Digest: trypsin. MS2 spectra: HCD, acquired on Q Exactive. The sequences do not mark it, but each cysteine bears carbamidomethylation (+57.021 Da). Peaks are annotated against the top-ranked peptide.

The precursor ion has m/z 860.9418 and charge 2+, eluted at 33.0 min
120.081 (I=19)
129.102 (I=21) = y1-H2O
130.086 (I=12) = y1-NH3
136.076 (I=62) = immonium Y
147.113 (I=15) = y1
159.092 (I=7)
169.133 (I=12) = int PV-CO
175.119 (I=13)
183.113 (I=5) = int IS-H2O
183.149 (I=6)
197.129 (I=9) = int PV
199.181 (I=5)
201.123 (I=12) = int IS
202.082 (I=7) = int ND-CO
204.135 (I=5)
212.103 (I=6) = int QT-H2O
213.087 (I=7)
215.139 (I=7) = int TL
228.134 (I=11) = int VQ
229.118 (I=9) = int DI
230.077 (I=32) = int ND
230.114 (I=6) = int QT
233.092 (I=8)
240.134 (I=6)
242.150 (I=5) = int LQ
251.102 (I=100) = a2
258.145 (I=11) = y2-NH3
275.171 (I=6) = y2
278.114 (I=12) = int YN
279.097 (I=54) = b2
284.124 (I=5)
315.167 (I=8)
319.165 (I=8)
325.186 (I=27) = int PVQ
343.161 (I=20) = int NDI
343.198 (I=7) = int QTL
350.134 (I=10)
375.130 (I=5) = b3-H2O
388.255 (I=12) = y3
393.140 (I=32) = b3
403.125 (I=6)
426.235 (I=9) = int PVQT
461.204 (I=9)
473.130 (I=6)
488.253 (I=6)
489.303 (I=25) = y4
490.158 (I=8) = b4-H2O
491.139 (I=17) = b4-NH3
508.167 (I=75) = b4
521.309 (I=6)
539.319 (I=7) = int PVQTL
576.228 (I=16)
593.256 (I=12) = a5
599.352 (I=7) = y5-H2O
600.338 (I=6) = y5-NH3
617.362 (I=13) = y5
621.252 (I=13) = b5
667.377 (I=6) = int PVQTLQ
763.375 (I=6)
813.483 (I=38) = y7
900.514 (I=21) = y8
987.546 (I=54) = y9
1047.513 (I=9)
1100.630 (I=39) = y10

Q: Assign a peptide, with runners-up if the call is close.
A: DYNDIISSPVQTLQK
Conf.: 0.99

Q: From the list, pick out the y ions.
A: y1, y2, y3, y4, y5, y7, y8, y9 and y10.